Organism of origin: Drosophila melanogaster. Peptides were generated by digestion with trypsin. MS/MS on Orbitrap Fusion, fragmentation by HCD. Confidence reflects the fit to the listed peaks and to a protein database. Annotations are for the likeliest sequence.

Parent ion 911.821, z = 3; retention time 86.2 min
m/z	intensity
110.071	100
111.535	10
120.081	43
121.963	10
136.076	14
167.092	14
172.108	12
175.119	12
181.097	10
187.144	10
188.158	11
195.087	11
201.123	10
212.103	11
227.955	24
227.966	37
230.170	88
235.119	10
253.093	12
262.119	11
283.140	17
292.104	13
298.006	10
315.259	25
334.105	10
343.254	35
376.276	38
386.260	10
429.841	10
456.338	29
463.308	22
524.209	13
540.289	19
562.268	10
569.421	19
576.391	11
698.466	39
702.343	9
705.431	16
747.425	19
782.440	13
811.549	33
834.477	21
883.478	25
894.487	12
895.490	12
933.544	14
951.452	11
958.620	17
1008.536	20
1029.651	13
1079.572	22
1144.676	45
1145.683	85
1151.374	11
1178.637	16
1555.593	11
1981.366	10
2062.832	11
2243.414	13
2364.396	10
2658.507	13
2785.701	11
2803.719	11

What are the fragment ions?
110.071 is imm H, 230.170 is tag ion, 120.081 is imm F, 376.276 is y_1, 343.254 is b_1, 315.259 is a_1, 463.308 is y_2, 1079.572 is b_8, 834.477 is y_5, 1008.536 is b_7, 747.425 is b_5, 705.431 is y_4, 1178.637 is b_9, 933.544 is y_6, 894.487 is b_6, 895.490 is b_6 isotope, 576.391 is y_3

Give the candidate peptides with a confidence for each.
[TMT6plex]-LEAFGFNAVVVDGHDVEELSK[TMT6plex] (almost certain)

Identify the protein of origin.
transketolase (Tkt, Q9VHN7), residues 205 to 225.